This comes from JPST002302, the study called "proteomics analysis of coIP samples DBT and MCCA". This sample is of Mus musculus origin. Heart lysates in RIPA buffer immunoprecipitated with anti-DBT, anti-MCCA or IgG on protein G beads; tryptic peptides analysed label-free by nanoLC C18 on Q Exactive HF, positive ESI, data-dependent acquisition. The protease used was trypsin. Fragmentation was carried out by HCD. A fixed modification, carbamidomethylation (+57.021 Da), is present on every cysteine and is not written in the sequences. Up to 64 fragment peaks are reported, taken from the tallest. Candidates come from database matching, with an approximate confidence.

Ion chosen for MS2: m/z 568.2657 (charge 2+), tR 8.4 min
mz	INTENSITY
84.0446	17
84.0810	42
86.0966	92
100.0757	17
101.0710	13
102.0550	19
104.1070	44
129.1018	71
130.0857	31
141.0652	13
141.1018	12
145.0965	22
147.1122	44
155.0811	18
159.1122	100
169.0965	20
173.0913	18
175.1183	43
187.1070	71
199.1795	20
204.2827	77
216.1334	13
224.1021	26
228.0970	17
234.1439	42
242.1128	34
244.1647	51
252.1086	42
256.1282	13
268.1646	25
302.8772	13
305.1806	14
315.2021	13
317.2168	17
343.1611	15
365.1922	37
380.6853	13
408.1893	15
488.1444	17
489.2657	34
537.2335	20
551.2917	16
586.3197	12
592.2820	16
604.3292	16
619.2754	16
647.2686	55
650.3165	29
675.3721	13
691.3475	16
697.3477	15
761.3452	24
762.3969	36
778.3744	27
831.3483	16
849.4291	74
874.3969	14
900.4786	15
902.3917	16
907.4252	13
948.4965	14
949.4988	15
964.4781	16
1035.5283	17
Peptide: unidentified
Precursor neutral mass: 1134.517 Da